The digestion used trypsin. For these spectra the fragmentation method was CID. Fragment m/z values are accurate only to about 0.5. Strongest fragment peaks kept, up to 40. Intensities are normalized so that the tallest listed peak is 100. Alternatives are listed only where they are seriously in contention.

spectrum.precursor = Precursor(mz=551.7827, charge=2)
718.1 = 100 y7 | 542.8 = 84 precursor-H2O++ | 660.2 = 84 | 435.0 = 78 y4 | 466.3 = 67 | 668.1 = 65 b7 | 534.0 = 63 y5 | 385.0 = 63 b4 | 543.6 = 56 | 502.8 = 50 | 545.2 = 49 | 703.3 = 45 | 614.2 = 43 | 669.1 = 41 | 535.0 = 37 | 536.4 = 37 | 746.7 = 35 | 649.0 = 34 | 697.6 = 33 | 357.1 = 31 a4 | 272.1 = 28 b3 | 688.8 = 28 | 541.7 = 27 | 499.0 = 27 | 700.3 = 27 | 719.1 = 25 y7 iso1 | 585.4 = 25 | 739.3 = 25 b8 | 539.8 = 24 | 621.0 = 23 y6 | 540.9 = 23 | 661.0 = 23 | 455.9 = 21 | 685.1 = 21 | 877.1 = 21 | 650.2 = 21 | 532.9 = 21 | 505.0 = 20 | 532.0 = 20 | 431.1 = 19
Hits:
- VTALPSVAC(cam)NA | 0.99
Mods: carbamidomethylation on C9 | Backbone bonds with an ion: 6 of 10 | Order not shown by the fragments: V1-A3, C9-A11